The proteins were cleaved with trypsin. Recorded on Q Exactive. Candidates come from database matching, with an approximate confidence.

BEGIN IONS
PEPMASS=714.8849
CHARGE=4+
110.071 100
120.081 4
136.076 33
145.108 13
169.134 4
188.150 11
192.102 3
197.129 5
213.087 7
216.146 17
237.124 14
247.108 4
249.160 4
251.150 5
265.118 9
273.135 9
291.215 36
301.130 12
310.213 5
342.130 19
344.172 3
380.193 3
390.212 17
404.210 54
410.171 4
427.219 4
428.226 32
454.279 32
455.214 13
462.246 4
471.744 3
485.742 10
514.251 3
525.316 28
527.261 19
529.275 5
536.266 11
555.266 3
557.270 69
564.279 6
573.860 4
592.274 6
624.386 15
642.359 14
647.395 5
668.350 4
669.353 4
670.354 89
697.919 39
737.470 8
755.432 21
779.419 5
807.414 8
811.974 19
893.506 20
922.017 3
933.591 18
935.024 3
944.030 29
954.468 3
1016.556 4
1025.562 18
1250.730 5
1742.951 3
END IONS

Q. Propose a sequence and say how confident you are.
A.
- [iTRAQ4plex]-APDELHYTYLDTFGRPVIVAYK[iTRAQ4plex] - very high

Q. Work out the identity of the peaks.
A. 110.071 -> immonium H; 120.081 -> immonium F; 136.076 -> immonium Y; 145.108 -> tag ion; 169.134 -> internal PV-CO; 188.150 -> a1; 197.129 -> internal PV; 213.087 -> internal PD; 216.146 -> b1; 237.124 -> internal YT-CO; 247.108 -> internal YT-H2O; 251.150 -> internal LH; 265.118 -> internal YT; 273.135 -> internal HY-CO; 291.215 -> y1; 301.130 -> internal HY; 310.213 -> internal PVI; 342.130 -> internal PDE; 380.193 -> internal ELH; 404.210 -> b6²⁺; 428.226 -> b3; 454.279 -> y2; 455.214 -> internal PDEL; 462.246 -> internal TFGR; 485.742 -> b7²⁺; 525.316 -> y3; 527.261 -> b8-H2O²⁺; 529.275 -> a4; 536.266 -> b8²⁺; 557.270 -> b4; 573.860 -> y9²⁺; 592.274 -> internal PDELH; 624.386 -> y4; 642.359 -> a5; 647.395 -> y10²⁺; 670.354 -> b5; 697.919 -> y11²⁺; 737.470 -> y5; 755.432 -> y12²⁺; 779.419 -> a6; 807.414 -> b6; 811.974 -> y13²⁺; 893.506 -> y14²⁺; 933.591 -> y7; 935.024 -> y15-H2O²⁺; 944.030 -> y15²⁺; 1016.556 -> y16-H2O²⁺; 1025.562 -> y16²⁺